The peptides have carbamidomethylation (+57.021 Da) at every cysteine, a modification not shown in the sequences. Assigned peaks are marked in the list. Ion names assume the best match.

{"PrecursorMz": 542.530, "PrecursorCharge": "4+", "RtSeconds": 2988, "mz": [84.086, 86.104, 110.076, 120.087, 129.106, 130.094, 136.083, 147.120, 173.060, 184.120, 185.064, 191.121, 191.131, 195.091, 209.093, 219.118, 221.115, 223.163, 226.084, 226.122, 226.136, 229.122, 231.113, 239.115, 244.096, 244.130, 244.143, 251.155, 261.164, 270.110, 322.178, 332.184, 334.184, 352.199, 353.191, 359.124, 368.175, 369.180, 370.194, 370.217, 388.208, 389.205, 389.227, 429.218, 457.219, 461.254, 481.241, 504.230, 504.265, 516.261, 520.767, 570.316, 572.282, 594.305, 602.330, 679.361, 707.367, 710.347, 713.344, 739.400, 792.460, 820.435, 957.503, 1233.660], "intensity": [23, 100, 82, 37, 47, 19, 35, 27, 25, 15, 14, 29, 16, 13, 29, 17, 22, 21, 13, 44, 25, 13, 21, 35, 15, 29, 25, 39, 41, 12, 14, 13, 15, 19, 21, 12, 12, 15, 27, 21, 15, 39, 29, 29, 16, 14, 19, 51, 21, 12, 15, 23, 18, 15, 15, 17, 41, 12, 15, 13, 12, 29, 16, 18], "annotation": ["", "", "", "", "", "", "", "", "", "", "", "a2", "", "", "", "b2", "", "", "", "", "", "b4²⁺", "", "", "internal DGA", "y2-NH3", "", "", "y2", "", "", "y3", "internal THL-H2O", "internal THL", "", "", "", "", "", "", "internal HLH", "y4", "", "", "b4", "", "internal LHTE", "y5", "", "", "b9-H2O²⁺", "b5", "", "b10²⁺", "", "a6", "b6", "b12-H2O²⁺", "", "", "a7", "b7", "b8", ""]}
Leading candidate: AFTHLHLHTEYSLLDGANK
Certainty: high
Modified residues: none; Monoisotopic mass: 2166.0858 Da; Explained intensity: 33%; Protein match: DNA polymerase III subunit alpha (dnaE, P56157); Residues: 6-24

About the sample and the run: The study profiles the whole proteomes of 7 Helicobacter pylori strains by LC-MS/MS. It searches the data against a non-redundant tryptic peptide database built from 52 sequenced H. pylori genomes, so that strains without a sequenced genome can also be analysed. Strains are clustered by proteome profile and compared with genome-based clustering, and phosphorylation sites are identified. Conditions of this sample: organism: Helicobacter pylori. Digest: trypsin.